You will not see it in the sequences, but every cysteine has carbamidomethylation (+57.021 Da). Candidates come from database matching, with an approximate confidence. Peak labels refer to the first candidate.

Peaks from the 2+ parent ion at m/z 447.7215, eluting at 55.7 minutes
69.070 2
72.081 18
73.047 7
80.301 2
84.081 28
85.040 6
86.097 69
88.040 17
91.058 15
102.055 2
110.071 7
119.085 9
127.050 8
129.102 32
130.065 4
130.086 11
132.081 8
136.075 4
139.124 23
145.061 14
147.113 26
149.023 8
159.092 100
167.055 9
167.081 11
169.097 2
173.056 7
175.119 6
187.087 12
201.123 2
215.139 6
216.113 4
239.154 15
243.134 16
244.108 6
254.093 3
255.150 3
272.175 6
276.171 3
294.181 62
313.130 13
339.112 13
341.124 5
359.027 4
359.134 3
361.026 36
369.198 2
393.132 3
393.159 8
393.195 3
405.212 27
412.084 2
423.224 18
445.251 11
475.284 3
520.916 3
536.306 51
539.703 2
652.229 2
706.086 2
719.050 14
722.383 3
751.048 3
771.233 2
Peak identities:
mz,ion
147.113,y1+ +K
294.181,y2+ +F
423.224,y3+ +E
536.306,y4+ +I
722.383,y5+ +W
173.056,b2+ +DG
359.134,b3+ +W
129.102,y1-H2O+
130.086,y1-NH3+
276.171,y2-H2O+
405.212,y3-H2O+
341.124,b3-H2O+
88.040,a1+
145.061,a2+
215.139,int(IE-CO)
216.113,int(GW-CO)
243.134,int(IE)
244.108,int(GW)
84.081,immonium K-NH3
86.097,immonium L/I
102.055,immonium E
159.092,immonium W
Possible peptides:
  DGWIEFK: firm, 99%
Modified residues: none
Precursor error: +0.1 ppm
Matched intensity: 62%
Residues whose order the peaks leave open: D1-G2

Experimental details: This one is from Schistosoma mansoni. Conditions of this sample: material: esophageal fragment; time: adult, 45 days after mouse infection. The digest was prepared with trypsin.